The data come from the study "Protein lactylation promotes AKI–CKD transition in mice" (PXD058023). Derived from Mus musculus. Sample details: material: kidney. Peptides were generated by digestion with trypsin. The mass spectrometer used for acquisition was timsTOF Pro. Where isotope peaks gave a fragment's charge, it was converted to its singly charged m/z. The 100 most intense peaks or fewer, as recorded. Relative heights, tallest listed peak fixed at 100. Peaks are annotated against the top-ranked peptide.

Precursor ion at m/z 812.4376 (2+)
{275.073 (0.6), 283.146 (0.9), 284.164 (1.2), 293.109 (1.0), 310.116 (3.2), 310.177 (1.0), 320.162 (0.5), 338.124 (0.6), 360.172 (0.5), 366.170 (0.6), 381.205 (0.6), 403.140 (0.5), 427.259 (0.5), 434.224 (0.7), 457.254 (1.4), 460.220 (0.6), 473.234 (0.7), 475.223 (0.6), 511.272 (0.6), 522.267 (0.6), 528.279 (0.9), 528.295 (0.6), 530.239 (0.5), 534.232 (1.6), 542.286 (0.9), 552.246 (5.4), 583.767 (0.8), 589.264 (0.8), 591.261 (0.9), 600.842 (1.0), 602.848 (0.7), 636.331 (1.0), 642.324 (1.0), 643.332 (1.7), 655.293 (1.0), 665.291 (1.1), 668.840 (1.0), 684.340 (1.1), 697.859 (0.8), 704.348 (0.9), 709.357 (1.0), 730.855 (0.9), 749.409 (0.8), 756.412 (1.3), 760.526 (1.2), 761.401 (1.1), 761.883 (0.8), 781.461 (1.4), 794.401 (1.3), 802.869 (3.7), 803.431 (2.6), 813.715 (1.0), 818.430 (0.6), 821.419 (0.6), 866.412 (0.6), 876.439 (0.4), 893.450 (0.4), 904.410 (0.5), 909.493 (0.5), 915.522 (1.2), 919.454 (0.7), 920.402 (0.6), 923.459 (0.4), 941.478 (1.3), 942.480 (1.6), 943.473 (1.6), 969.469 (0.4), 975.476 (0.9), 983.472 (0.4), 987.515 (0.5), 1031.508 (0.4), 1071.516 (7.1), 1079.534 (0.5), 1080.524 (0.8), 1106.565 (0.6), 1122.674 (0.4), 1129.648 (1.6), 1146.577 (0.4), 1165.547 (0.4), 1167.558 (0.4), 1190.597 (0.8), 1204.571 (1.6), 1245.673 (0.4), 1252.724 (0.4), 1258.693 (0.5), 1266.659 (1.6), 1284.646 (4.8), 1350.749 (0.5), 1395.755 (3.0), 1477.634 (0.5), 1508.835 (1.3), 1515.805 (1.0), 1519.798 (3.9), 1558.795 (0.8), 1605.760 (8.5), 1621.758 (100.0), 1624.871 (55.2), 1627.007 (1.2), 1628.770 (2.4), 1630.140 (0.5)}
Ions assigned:
b11++: 668.840
b5: 709.357
p-H2O++: 803.431
y8: 915.522
y9: 1129.648
y10: 1258.693
y11: 1395.755
y12: 1508.835
Peptide matches:
1. DIHEK(+86.04)QDTLIGLR, probability 40%